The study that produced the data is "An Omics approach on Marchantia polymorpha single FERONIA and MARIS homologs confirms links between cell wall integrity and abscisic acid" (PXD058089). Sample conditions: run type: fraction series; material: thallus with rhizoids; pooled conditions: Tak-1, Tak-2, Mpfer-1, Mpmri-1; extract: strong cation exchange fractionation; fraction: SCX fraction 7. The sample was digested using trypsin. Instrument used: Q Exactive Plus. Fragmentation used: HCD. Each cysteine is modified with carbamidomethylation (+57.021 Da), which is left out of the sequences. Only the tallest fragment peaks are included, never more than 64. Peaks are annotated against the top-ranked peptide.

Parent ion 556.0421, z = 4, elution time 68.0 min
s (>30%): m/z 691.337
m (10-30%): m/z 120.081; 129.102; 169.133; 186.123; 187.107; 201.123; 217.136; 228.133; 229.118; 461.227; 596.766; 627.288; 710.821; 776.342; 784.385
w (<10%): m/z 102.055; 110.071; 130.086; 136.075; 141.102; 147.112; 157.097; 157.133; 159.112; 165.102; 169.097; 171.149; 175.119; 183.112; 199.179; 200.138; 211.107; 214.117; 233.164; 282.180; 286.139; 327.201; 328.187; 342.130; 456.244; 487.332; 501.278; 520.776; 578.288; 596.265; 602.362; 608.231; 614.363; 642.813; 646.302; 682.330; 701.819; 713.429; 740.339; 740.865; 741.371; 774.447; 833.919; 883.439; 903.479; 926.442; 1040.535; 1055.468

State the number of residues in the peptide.
A total of 20 residues.

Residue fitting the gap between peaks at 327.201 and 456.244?
Gap 129.043: glutamate (E), residue mass 129.043.

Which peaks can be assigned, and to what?
y1 +K	147.112
y4 +ALR	487.332
y5 +D	602.362
y7 +TA	774.447
y8 +E	903.479
y9 +H	1040.535
y9²⁺	520.776
y10²⁺ +D	578.288
y11²⁺ +E	642.813
y12²⁺ +P	691.337
y12³⁺	461.227
y13²⁺ +V	740.865
y14²⁺ +S	784.385
y15²⁺ +V	833.919
b2 +LN	228.133
b3 +V	327.201
b4 +E	456.244
y1-H2O	129.102
y1-NH3	130.086
y12-H2O²⁺	682.330
b2-NH3	211.107
a2	200.138
internal-VS-CO	159.112
internal-VS-H2O	169.097
internal-NV-CO	186.123
internal-VS	187.107
internal-VE-CO	201.123
internal-NV	214.117
internal-VE	229.118
internal-VEV	328.187
internal-PED	342.130
internal-PEDHE	608.231
imm. E	102.055
imm. H	110.071
y13²⁺ iso1	741.371

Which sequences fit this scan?
LNVEVVSVPEDHETADALRK
How sure: almost certain

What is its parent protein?
Translation initiation factor eIF2B subunit gamma (AXG93_3833s1210, A0A176VLP8), residues 82 to 101.

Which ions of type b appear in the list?
b2, b3 and b4.

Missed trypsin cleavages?
After R19; 1 in total.

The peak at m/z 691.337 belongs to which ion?
m/z: 691.337 | Ion: y12²⁺ | Description: the last 12 residues (PEDHETADALRK), charge 2+